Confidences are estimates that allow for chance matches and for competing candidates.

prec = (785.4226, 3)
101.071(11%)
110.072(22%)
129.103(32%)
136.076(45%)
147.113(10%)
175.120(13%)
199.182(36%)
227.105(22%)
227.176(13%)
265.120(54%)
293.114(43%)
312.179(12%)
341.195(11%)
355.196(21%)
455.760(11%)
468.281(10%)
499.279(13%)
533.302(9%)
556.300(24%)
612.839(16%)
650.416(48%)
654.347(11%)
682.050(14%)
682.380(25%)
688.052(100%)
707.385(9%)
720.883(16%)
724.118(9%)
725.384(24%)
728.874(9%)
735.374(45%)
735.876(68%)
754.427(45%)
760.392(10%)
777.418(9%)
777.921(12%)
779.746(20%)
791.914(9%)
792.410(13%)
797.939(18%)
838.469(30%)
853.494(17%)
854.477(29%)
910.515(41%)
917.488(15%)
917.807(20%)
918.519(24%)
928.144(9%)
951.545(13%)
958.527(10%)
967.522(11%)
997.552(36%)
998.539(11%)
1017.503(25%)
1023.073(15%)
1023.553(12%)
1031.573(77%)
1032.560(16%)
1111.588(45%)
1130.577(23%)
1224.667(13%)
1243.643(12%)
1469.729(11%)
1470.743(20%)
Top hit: YEPEKIADALLNSGVADKVGHK
Posterior probability: 0.99
Modified residues: none
Chemical formula: C104H168N28O34
Theoretical neutral mass: 2353.2278 Da
Share of listed intensity explained: 64%
Bonds covered: 13 of 21
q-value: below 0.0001
Organism: Acididesulfobacillus acetoxydans
Precursor neutral mass: 2353.246 Da
Order not fixed by the main ion series: Y1-E2, P3-E4, A7-A9, A16-V19, G20-H21
Annotation: 147.11 y1 +K; 341.20 y3 +GH; 754.43 y7; 853.49 y8 +V; 910.52 y9 +G; 455.76 y9(2+); 997.55 y10 +S; 499.28 y10(2+); 1111.59 y11 +N; 556.30 y11(2+); 1224.67 y12 +L; 612.84 y12(2+); 797.94 y16(2+); 854.48 y17(2+) +I; 918.52 y18(2+) +K; 1031.57 y20(2+) +PE; 688.05 y20(3+); 293.11 b2 +YE; 760.39 b6; 1017.50 b9 +ADA; 1130.58 b10 +L; 129.10 y1-H2O; 1023.07 y20-NH3(2+); 791.91 b15-H2O(2+); 792.41 b15-NH3(2+); 998.54 b19-H2O(2+); 265.12 a2; 779.75 p-NH3(3+); 199.18 int. LL-CO; 227.11 int. EP; 227.18 int. LL; 468.28 int. PEKI; 654.35 int. PEKIAD; 110.07 H immonium; 136.08 Y immonium

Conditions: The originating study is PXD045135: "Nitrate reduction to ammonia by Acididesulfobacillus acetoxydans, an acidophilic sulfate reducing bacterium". Material from Acididesulfobacillus acetoxydans was analysed. Conditions of this sample: strain: DSM 29876; material: cells; medium: anoxic basal medium with glycerol and yeast extract; time: mid-exponential phase; treatment: sulfate as electron acceptor (20 mM sulfate). Enzymatic digestion was performed using trypsin. Fragment spectra were generated by HCD and measured on Orbitrap Exploris 480.